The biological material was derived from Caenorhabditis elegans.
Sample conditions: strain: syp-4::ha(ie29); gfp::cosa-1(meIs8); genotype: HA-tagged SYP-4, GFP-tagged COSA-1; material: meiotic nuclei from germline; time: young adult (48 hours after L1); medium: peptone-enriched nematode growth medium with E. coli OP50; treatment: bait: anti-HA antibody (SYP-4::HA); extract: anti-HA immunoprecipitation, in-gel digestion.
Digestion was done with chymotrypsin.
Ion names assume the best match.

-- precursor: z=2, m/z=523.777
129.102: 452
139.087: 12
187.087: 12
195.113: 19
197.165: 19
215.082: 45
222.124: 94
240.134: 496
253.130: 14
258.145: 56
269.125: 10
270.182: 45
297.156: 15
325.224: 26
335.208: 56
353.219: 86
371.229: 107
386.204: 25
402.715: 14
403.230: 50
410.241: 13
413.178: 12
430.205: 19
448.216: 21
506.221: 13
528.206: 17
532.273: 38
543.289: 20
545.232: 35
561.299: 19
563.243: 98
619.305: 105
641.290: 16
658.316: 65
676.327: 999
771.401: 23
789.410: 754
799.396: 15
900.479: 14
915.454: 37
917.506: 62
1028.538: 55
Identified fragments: 403.230 (y3 +RDL) | 532.273 (y4 +E) | 619.305 (y5 +S) | 676.327 (y6 +G) | 789.410 (y7 +I) | 917.506 (y8 +K) | 258.145 (b2 +EK) | 371.229 (b3 +I) | 915.454 (b8) | 386.204 (y3-NH3) | 658.316 (y6-H2O) | 771.401 (y7-H2O) | 900.479 (y8-NH3) | 240.134 (b2-H2O) | 353.219 (b3-H2O) | 410.241 (b4-H2O) | 430.205 (int GSER)
Proposed peptide: EKIGSERDL - 99%
PTMs: none
Molecular formula: C43H75N13O17
Calculated mass: 1045.5404 Da
Bond coverage: 7 of 8
From protein: Small ribosomal subunit protein uS15m (mrps-15, Q9NAP9)
Measured neutral mass: 1045.539 Da
Stretches of unproven order: R7-D8